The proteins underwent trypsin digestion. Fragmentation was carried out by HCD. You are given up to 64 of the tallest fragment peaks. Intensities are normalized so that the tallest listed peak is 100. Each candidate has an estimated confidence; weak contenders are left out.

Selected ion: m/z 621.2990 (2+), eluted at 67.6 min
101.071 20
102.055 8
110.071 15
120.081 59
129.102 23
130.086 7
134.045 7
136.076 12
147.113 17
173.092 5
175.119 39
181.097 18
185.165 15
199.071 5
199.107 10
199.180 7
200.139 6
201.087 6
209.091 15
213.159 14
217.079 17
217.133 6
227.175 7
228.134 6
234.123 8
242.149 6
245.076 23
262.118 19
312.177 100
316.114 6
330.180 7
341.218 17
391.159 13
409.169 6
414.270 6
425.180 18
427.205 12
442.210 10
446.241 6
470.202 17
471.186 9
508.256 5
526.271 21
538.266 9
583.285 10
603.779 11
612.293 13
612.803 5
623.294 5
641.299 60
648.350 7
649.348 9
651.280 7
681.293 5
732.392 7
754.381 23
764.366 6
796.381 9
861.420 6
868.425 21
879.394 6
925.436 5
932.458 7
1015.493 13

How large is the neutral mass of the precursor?
1240.583 Da, i.e. (m/z − 1.00728) × 2.

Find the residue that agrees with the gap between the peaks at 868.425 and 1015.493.
Peak-to-peak difference 147.068; matches phenylalanine (F), residue mass 147.068.

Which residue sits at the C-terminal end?
Arginine, R.

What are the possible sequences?
EPFNIDVDHR
Conf.: 0.99
Alternative assignments: n/a

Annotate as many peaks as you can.
312.18 = y2; 641.30 = y5; 120.08 = Imm-F; 175.12 = y1; 754.38 = y6; 526.27 = y4; 868.43 = y7; 262.12 = int(FN); 470.20 = b4-H2O; 110.07 = Imm-H; 209.09 = b2-H2O; 1015.49 = y8; 612.29 = precursor-H2O 2+; 427.21 = y3; 199.11 = a2; 583.29 = b5-H2O; 471.19 = b4-NH3; 234.12 = int(FN-CO); 102.06 = a1; 200.14 = int(NI-CO); 228.13 = int(NI); 612.80 = precursor-H2O 2+ isotope; 623.29 = y5-H2O; 508.26 = y4-H2O

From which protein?
Contactin-associated protein-like 2 (Cntnap2, Q9CPW0, Mus musculus), residues 1097 to 1106; number of other genes with the same peptide: 1.

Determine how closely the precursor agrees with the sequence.
Computed m/z 621.2991, giving -0.2 ppm error.

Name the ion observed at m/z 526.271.
The peak at m/z 526.271 is assigned to y4, which represents the last 4 residues (VDHR), charge 1+.

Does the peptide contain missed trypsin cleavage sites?
Count: 0.